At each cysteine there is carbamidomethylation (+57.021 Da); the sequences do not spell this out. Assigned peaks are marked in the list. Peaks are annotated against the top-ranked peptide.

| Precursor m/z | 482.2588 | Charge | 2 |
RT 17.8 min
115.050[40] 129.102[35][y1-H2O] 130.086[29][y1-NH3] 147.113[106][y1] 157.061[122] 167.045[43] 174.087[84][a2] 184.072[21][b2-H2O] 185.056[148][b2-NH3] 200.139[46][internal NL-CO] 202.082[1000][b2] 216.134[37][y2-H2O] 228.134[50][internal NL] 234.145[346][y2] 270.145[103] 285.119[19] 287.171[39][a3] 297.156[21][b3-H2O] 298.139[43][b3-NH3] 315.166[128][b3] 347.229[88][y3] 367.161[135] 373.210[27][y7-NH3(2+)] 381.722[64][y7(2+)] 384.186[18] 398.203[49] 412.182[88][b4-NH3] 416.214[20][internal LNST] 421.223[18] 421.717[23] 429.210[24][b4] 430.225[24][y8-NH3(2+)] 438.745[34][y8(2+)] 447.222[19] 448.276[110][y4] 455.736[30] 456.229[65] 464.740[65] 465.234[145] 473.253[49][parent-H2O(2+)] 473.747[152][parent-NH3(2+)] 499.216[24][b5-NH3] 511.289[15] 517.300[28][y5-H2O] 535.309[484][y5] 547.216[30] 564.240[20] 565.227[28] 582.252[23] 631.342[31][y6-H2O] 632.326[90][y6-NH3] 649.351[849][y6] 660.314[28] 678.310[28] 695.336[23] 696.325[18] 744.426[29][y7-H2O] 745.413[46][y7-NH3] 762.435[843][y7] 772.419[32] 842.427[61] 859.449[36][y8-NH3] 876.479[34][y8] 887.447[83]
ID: SNLNSTISK
Chance of being right: 0.99
Also possible: none found
Calculated monoisotopic mass: 962.5033 Da | Bonds covered: 8 of 8 | Stretches of unproven order: none

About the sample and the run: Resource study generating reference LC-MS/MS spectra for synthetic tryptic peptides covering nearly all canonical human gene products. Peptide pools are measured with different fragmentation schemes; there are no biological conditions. Recorded for this sample: run type: standard. Note that fragmentation was by HCD. No biological sample was used; the peptides were synthesised.